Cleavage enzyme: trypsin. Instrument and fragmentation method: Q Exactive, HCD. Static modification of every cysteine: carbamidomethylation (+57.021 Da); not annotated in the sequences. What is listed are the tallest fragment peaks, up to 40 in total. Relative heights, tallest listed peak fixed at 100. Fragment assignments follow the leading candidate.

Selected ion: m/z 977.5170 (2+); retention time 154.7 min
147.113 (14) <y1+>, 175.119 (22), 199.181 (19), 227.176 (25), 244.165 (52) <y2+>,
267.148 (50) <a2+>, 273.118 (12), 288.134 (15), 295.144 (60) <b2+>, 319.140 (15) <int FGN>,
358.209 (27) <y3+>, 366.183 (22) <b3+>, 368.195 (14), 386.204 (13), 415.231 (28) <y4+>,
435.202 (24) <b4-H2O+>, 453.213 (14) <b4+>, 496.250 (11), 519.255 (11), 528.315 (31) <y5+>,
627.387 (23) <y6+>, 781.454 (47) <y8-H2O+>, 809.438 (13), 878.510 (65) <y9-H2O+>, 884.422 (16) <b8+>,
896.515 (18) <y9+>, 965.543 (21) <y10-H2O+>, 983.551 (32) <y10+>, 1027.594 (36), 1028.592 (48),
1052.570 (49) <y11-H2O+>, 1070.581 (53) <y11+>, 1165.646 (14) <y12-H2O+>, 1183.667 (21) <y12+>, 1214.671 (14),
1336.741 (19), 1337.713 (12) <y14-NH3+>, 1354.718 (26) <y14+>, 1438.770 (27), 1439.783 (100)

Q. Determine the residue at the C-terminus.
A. It is lysine (K).

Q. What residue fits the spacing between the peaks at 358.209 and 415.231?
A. Measured gap 57.022 versus residue mass 57.021: a match to glycine (G).

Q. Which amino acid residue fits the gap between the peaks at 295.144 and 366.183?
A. The gap equals 71.039 and corresponds to alanine (A), which has a residue mass of 71.037.

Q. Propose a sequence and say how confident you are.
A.
- FFASFGNLSSPTAVLGNPK	fairly confident, 90%

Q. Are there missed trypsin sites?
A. No missed sites.